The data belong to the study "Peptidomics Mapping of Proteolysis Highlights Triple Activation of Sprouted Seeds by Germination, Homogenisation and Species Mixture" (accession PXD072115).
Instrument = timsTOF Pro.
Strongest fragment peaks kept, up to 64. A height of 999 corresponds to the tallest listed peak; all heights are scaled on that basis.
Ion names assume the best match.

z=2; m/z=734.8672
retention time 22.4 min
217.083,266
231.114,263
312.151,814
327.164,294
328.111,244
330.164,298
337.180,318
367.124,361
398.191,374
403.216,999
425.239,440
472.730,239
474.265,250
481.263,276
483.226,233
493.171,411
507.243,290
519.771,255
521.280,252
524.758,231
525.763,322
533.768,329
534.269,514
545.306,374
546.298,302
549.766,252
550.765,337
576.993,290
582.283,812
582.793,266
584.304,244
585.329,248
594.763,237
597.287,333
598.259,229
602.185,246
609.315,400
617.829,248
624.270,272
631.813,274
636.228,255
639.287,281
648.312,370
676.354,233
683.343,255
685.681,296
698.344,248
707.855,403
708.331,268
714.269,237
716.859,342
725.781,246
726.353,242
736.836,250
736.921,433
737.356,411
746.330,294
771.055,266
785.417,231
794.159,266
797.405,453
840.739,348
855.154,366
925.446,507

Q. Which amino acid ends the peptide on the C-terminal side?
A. That is serine (S).

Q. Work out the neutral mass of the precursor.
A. A neutral mass of 1467.720 Da follows from (m/z − 1.00728) × 2.

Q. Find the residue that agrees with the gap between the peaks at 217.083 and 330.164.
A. The difference is 113.081, which corresponds to leucine or isoleucine (L/I), residue mass 113.084.

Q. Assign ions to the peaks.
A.
- 403.216: y4
- 312.151: b3-H2O
- 582.283: b11++
- 925.446: y9
- 425.239: b4-H2O
- 533.768: b10++
- 330.164: b3
- 631.813: b12++
- 708.331: y7-NH3
- 217.083: b2
- 474.265: y5
- 617.829: y12-H2O++
- 726.353: precursor-NH3++
- 524.758: b10-H2O++

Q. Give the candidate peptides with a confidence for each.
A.
* ESLITEAHNAPVTS, high